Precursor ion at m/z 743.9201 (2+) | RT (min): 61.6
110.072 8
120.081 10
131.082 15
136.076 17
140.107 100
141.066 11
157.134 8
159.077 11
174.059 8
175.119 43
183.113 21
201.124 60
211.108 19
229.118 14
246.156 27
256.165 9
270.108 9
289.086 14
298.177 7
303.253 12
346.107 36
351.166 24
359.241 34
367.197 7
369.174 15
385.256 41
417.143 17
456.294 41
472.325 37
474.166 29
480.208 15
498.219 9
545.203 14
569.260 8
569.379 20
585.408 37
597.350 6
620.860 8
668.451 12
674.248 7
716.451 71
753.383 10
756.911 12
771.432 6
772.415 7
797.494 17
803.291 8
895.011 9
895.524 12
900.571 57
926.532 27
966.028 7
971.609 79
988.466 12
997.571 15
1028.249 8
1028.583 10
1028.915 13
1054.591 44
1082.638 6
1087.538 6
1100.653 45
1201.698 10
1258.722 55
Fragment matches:
175.119: y1
246.156: y2
359.241: y3
472.325: y4
585.408: y5
716.451: y6
900.571: y7
971.609: y8
1100.653: y9
1201.698: y10
1258.722: y11
229.118: b2
1082.638: y9-H2O
620.860: y11-H2O 2+
211.108: b2-H2O
369.174: b4-H2O
498.219: b5-H2O
569.260: b6-H2O
753.383: b7-H2O
201.124: a2
131.082: internal GT-CO
141.066: internal GT-H2O
159.077: internal GT
256.165: internal AK(+56.03)
Potential peptides:
#1 EVGTEAK(+56.03)MLLLAR [0.90]
Modifications: propionylation on K7
Molecular formula: C65H115N17O20S
Backbone bonds with an ion: 11 of 12
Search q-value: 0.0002
Protein match: Proteasomal ATPase-associated factor 1 (PAAF1, Q9BRP4)
Precursor neutral mass: 1485.826 Da

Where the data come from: The sample was sourced from Homo sapiens. The study asks how pediatric glioma histone H3.3 mutations (K27M, G34R, G34V) affect histone modifications alongside aberrant DNA repair. U2OS cells expressing SNAP-tagged wild-type or mutant H3.3 were extracted, and histone bands were profiled for post-translational modifications by label-free LC-MS/MS, with solvent blanks included. Conditions of this sample: strain: U2OS; material: cells (histone gel bands from total extract). Protease used: trypsin. Fragmentation by HCD; spectra measured on Q Exactive HF.